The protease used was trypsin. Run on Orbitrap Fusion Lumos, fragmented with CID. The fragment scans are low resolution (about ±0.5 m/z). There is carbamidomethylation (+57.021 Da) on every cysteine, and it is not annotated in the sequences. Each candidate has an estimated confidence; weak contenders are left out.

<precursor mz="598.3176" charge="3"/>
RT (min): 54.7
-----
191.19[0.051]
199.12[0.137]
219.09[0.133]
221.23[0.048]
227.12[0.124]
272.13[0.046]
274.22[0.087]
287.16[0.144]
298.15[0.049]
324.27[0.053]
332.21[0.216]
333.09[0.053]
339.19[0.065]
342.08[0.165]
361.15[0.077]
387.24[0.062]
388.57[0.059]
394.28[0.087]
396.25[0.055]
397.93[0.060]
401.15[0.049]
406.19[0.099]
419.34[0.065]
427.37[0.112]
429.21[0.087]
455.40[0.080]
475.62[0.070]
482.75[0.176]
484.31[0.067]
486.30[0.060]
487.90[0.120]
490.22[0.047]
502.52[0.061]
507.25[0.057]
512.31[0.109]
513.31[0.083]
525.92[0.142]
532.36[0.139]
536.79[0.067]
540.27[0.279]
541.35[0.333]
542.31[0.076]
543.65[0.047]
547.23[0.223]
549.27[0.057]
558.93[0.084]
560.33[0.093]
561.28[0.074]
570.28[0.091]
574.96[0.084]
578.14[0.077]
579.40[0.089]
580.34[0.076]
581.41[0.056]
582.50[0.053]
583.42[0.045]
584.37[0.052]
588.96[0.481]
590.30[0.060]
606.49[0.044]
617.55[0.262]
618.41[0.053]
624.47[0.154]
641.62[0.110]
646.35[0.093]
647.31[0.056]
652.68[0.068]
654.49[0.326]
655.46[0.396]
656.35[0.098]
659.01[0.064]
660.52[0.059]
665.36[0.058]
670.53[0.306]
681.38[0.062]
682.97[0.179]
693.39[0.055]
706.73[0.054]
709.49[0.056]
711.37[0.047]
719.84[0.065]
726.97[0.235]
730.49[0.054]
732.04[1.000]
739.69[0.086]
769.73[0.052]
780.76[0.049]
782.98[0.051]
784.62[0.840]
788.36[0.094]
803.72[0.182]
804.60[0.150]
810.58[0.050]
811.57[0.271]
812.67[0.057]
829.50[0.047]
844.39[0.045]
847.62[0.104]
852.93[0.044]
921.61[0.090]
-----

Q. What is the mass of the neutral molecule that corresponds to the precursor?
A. 1791.931 Da, from (m/z − 1.00728) × 3.

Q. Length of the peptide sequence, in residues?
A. 17 residues in total.

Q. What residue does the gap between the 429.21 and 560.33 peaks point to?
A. The two peaks differ by 131.12; this matches methionine (M), residue mass 131.04.

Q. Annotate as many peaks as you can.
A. b4 429.21; y9²⁺ 482.75; y10²⁺ or a5 532.36; b5 560.33; y11²⁺ 588.96; y12²⁺ 617.55; y6 665.36; y13²⁺ 682.97; y14²⁺ 739.69; b8 829.50; y16²⁺ 847.62

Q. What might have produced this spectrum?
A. VSELMGLVGLEPAHANR, confident

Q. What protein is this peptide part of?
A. Peptide ABC transporter ATP-binding protein (L860_01360, A0A9X5LW88), residues 507 to 523.

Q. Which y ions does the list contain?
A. y6, y9, y11, y12, y13, y14 and y16.